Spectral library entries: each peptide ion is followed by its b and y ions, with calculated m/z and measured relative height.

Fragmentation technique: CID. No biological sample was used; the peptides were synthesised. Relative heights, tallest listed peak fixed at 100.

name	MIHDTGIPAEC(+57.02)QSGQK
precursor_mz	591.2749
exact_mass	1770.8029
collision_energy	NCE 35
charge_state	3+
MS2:
502.727,100 <y9 2+>
768.371,46 <b7>
707.314,7 <y6>
533.255,7 <b10 2+>
419.225,6 <y4>
677.300,5 <b12 2+>
836.357,5 <y7>
720.816,5 <b13 2+>
1004.447,5 <y9>
468.734,4 <b9 2+>
547.283,3 <y5>
433.215,3 <b8 2+>
655.287,2 <b6>
936.461,2 <b9>
613.271,2 <b11 2+>
332.193,2 <y3>
907.394,2 <y8>
749.327,2 <b14 2+>
354.161,2 <y6 2+>
384.689,2 <b7 2+>
418.682,1 <y7 2+>
559.269,1 <y10 2+>
1065.503,1 <b10>
764.346,1 <y14 2+>
638.304,1 <y12 2+>
497.218,1 <b4>
275.171,1 <y2>
865.424,1 <b8>
382.191,1 <b3>
598.265,1 <b5>
274.145,1 <y5 2+>
245.132,1 <b2>
695.817,1 <y13 2+>
328.147,1 <b6 2+>
454.201,1 <y8 2+>
1225.534,1 <b11>
249.112,1 <b4 2+>
210.116,1 <y4 2+>
1275.600,1 <y12>
1440.625,1 <b13>

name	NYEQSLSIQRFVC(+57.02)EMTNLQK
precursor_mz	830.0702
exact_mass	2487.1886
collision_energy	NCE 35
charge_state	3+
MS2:
1041.527,100 <y17 2+>
1106.048,89 <y18 2+>
877.440,81 <y14 2+>
877.912,81 <b14 2+>
977.498,67 <y16 2+>
813.391,66 <b13 2+>
1023.460,61 <y8>
777.382,46 <y12 2+>
1122.528,38 <y9>
713.352,36 <y11 2+>
1171.549,36 <b19 2+>
733.375,35 <b12 2+>
734.387,28 <y6>
735.331,24 <b6>
683.841,20 <b11 2+>
603.346,19 <y5>
1063.505,19 <b9>
610.307,18 <b10 2+>
1050.978,17 <b17 2+>
863.429,17 <y7>
407.156,17 <b3>
278.114,16 <b2>
635.302,15 <y10 2+>
993.956,14 <b16 2+>
502.298,14 <y4>
943.432,13 <b15 2+>
933.982,13 <y15 2+>
1269.597,13 <y10>
622.247,10 <b5>
935.447,10 <b8>
512.234,8 <y8 2+>
1465.743,8 <b12>
535.215,7 <b4>
388.255,6 <y3>
275.171,4 <y2>
822.363,4 <b7>
1366.675,3 <b11>
432.218,2 <y7 2+>
833.924,2 <y13 2+>
1425.698,2 <y11>
367.697,2 <y6 2+>
302.177,2 <y5 2+>

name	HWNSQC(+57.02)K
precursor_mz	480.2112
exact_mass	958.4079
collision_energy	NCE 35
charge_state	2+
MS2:
636.277,100 <y5>
324.146,95 <b2>
522.234,71 <y4>
822.356,68 <y6>
307.143,54 <y2>
653.279,43 <b5>
438.188,21 <b3>
525.220,21 <b4>
813.310,19 <b6>
411.682,18 <y6 2+>
318.642,7 <y5 2+>

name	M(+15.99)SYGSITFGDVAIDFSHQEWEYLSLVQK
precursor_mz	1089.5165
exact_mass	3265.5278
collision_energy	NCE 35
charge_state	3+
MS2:
1435.206,100 <y25 2+>
1306.637,83 <y22 2+>
1256.113,72 <y21 2+>
1182.579,68 <y20 2+>
1047.021,48 <y17 2+>
1363.179,45 <y23 2+>
1011.502,42 <y16 2+>
1406.695,36 <y24 2+>
1516.737,36 <y26 2+>
1051.462,27 <b19 2+>
903.392,22 <b8>
954.960,22 <y15 2+>
1165.625,20 <y9>
1174.509,19 <b11>
780.396,17 <y12 2+>
1154.068,14 <y19 2+>
960.413,13 <b9>
850.503,13 <y7>
756.323,12 <b7>
574.356,11 <y5>
897.446,11 <y14 2+>
1294.668,10 <y10>
1245.546,10 <b12>
1473.657,9 <b14>
1358.630,9 <b13>
1560.718,9 <b27 2+>
655.276,9 <b6>
1290.555,9 <b22 2+>
1144.502,8 <b20 2+>
979.546,8 <y8>
1496.689,8 <b26 2+>
1390.613,8 <b24 2+>
1075.440,8 <b10>
1422.726,8 <y11>
374.240,8 <y3>
1559.785,7 <y12>
583.316,7 <y9 2+>
542.192,6 <b5>
398.138,6 <b3>
687.440,6 <y6>
1646.817,6 <y13>
490.277,6 <y8 2+>
487.324,5 <y4>
1620.725,4 <b15>
344.224,4 <y6 2+>
1096.555,4 <y18 2+>
1793.886,3 <y14>
1707.757,3 <b16>
455.159,2 <b4>
1844.816,1 <b17>
1908.913,1 <y15>

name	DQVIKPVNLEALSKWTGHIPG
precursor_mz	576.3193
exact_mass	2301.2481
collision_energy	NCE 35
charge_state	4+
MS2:
548.301,100 <y10 2+>
710.728,82 <b19 3+>
244.093,77 <b2>
859.965,69 <y16 2+>
616.344,65 <y17 3+>
648.341,47 <y12 2+>
583.819,38 <y11 2+>
584.340,38 <b5>
894.504,38 <b8>
704.883,34 <y13 2+>
343.161,34 <b3>
681.393,33 <b6>
743.079,23 <b20 3+>
768.443,22 <b14 2+>
673.034,22 <b18 3+>
512.631,21 <b14 3+>
173.092,20 <y2>
470.258,20 <y13 3+>
541.295,18 <y15 3+>
491.759,17 <y9 2+>
508.272,17 <y14 3+>
456.245,16 <b4>
895.478,15 <y8>
480.257,13 <y5>
504.298,13 <b9 2+>
660.880,13 <b12 2+>
448.243,12 <y8 2+>
761.904,12 <y14 2+>
767.383,10 <y7>
384.195,9 <y7 2+>
627.347,8 <b17 3+>
1009.047,8 <b18 2+>
940.517,8 <b17 2+>
780.461,7 <b7>
811.438,7 <y15 2+>
432.563,7 <y12 3+>
729.748,6 <y20 3+>
604.338,6 <b11 2+>
389.549,5 <y11 3+>
286.176,5 <y3>
608.340,5 <b16 3+>
341.200,4 <b6 2+>
423.235,4 <y4>
581.304,3 <y6>
1007.588,3 <b9>
328.175,3 <y9 3+>
299.164,3 <y8 3+>
212.121,2 <y4 2+>
980.554,1 <y18 2+>
982.510,1 <y9>
292.674,1 <b5 2+>
1095.595,1 <y10>
291.156,1 <y6 2+>
1207.668,1 <b11>
1320.752,1 <b12>
1407.784,1 <b13>
1136.631,1 <b10>
1166.632,1 <y11>
1065.589,1 <b19 2+>
1408.758,1 <y13>

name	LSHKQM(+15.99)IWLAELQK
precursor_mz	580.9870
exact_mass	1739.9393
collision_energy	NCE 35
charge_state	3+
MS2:
701.419,100 <y6>
702.389,66 <y11 2+>
770.919,66 <y12 2+>
887.499,63 <y7>
588.335,62 <y5>
520.771,43 <b8 2+>
427.731,35 <b7 2+>
677.353,30 <b11 2+>
814.435,22 <y13 2+>
517.298,21 <y4>
388.255,18 <y3>
733.895,17 <b12 2+>
854.455,14 <b7>
741.371,12 <b6>
797.924,11 <b13 2+>
371.189,11 <b6 2+>
612.832,9 <b10 2+>
338.182,7 <b3>
466.277,6 <b4>
444.253,5 <y7 2+>
1000.583,5 <y8>
201.123,5 <b2>
638.342,4 <y10 2+>
594.336,4 <b5>
500.795,3 <y8 2+>
275.171,3 <y2>
1040.535,3 <b8>
351.213,2 <y6 2+>
259.153,1 <y4 2+>
1275.677,1 <y10>
1153.619,1 <b9>
294.671,1 <y5 2+>
1147.618,1 <y9>
297.672,1 <b5 2+>
1224.656,1 <b10>
1353.698,1 <b11>
1403.771,1 <y11>
1466.782,1 <b12>

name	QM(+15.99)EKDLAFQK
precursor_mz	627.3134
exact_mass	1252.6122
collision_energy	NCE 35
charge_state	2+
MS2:
606.361,100 <y5>
979.455,30 <b8>
554.261,28 <b9 2+>
721.388,27 <y6>
422.240,27 <y3>
563.284,26 <y9 2+>
493.277,21 <y4>
849.483,20 <y7>
978.525,19 <y8>
648.266,16 <b5>
1107.514,13 <b9>
489.766,13 <y8 2+>
275.171,12 <y2>
425.245,11 <y7 2+>
276.101,10 <b2>
533.239,9 <b4>
832.387,8 <b7>
490.231,8 <b8 2+>
405.144,7 <b3>
1125.561,4 <y9>
761.350,3 <b6>
324.637,3 <b5 2+>
381.179,1 <b6 2+>
361.198,1 <y6 2+>

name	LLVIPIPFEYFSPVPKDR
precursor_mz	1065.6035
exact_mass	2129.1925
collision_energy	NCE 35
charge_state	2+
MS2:
846.443,100 <y14 2+>
1691.879,61 <y14>
1481.742,48 <y12>
798.447,16 <y7>
515.294,16 <y4>
1108.579,11 <y9>
711.415,10 <y6>
741.375,10 <y12 2+>
326.244,10 <b3>
952.519,7 <y16 2+>
536.381,7 <b5>
945.515,6 <y8>
439.328,6 <b4>
649.465,5 <b6>
1237.621,5 <y10>
1615.913,4 <b14>
1594.826,4 <y13>
1384.690,3 <y11>
1185.692,3 <b10>
1804.963,2 <y15>
746.517,2 <b7>
1419.792,2 <b12>
1516.845,2 <b13>
614.362,1 <y5>
554.793,1 <y9 2+>
1841.061,1 <b16>
1904.032,1 <y16>
418.241,1 <y3>
619.314,1 <y10 2+>
978.548,1 <b17 2+>

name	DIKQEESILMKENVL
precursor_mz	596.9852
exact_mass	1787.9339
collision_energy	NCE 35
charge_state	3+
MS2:
829.427,100 <b14 2+>
830.389,53 <b7>
588.321,41 <y10 2+>
780.919,32 <y13 2+>
779.893,21 <b13 2+>
528.782,20 <b9 2+>
472.240,16 <b8 2+>
474.256,13 <y4>
733.391,12 <y6>
716.871,12 <y12 2+>
229.118,8 <b2>
423.741,8 <y7 2+>
846.475,8 <y7>
722.871,6 <b12 2+>
243.140,6 <b4 2+>
837.461,6 <y14 2+>
943.473,6 <b8>
367.199,5 <y6 2+>
480.283,5 <y8 2+>
652.842,5 <y11 2+>
602.351,4 <y5>
959.559,4 <y8>
658.350,3 <b11 2+>
523.799,3 <y9 2+>
614.314,3 <b5>
743.357,3 <b6>
231.170,3 <y2>
485.272,3 <b4>
357.213,3 <b3>
345.213,2 <y3>
372.182,2 <b6 2+>
1056.557,1 <b9>
1187.598,1 <b10>
1046.591,1 <y9>
179.110,1 <b3 2+>

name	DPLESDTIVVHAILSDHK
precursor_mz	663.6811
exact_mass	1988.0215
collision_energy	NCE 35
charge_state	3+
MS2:
767.915,100 <y14 2+>
832.436,81 <y15 2+>
888.978,39 <y16 2+>
455.214,26 <b4>
326.171,16 <b3>
724.399,14 <y13 2+>
853.436,11 <b16 2+>
639.322,10 <b12 2+>
284.172,10 <y2>
871.404,8 <b8>
460.751,7 <y8 2+>
559.819,7 <y10 2+>
542.246,6 <b5>
752.406,6 <b14 2+>
783.436,5 <y7>
920.495,5 <y8>
921.965,5 <b17 2+>
599.315,5 <y5>
712.399,5 <y6>
486.231,4 <y4>
616.362,4 <y11 2+>
603.804,4 <b11 2+>
399.199,4 <y3>
213.087,4 <b2>
1019.563,4 <y9>
510.285,3 <y9 2+>
695.864,3 <b13 2+>
657.273,2 <b6>
970.473,2 <b9>
1118.632,2 <y10>
1069.541,2 <b10>
758.320,2 <b7>
666.885,1 <y12 2+>
795.922,1 <b15 2+>
1390.721,1 <b13>
937.505,1 <y17 2+>
1277.637,1 <b12>
1231.716,1 <y11>
300.161,1 <y5 2+>
200.103,1 <y3 2+>
392.222,1 <y7 2+>
1206.600,1 <b11>
1503.805,1 <b14>
1332.763,1 <y12>
1705.864,1 <b16>